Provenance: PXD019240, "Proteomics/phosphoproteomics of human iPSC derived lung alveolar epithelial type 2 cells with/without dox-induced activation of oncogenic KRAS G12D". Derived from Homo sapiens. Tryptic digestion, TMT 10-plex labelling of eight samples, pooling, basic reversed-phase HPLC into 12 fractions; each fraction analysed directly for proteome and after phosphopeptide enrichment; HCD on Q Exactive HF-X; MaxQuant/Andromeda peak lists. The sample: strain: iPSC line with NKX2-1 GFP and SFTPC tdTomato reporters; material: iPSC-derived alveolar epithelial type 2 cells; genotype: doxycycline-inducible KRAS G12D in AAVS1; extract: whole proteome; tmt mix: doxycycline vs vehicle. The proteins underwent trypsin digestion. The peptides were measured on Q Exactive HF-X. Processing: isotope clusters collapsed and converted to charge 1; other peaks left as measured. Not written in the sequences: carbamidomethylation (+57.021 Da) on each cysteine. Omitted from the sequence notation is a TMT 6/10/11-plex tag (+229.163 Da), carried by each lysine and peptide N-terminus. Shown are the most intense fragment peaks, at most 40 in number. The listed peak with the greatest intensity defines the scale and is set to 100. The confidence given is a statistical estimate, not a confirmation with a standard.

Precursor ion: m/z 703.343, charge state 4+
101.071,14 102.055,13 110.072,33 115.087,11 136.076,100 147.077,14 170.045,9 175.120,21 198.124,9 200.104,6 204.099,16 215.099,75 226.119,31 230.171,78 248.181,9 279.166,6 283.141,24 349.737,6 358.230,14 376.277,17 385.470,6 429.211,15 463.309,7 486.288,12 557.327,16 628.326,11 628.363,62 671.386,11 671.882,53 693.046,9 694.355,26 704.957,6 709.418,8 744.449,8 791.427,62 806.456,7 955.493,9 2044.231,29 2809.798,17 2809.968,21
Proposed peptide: QQAAYYAQTSPQGMPQHPPAPQGQ
P(correct): 90%
Share of listed intensity explained: 60%
Bond coverage: 9 of 23
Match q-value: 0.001
Organism: Homo sapiens
Neutral mass: 2809.343 Da
Order not shown by the fragments: Y6-H17, P18-A20, P21-Q22
Assigned peaks: {"101.071": "Imm-Q", "110.072": "Imm-H", "136.076": "Imm-Y", "147.077": "y1", "198.124": "internal PQ-CO", "200.104": "internal QA", "204.099": "y2", "226.119": "internal PQ", "230.171": "intact tag", "283.141": "internal PQG", "358.230": "b1", "429.211": "y4", "486.288": "b2", "557.327": "b3", "628.326": "internal PQHPPA", "628.363": "b4", "694.355": "y7", "791.427": "b5"}